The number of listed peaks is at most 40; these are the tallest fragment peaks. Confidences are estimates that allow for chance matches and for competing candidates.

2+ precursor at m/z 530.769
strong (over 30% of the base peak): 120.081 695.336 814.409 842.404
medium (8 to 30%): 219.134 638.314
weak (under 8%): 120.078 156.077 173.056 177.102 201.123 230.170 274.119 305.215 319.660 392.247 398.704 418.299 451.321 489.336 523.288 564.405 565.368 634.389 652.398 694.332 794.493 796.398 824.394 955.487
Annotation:
m/z 120.081: imm(F)
m/z 173.056: int DG
m/z 201.123: y2-H2O
m/z 219.134: y2
m/z 305.215: intact tag
m/z 392.247: b1
m/z 523.288: b2
m/z 638.314: b3
m/z 695.336: b4
m/z 814.409: a5
m/z 824.394: b5-H2O
m/z 842.404: b5
m/z 955.487: b6
Likeliest peptide: (+304.21)-SMDGFLS
Chance of being right: 0.99
Modified residues: a TMTpro tag on the N-terminus | Theoretical neutral mass: 1059.5231 Da | Intensity explained: 91% | Cleavages seen: 6 of 6 | Source protein: DCC-interacting protein 13-beta (Appl2, Q8K3G9) | Position in protein: 221-227 | Taxon: Mus musculus | Order not shown by the fragments: none

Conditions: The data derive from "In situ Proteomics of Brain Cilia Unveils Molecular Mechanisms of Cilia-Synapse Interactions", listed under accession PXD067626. organism=Mus musculus. Conditions of this sample: extract: streptavidin-enriched biotinylated proteins; fraction: fraction 5. The enzyme used for digestion was trypsin. Peptides were fragmented with HCD.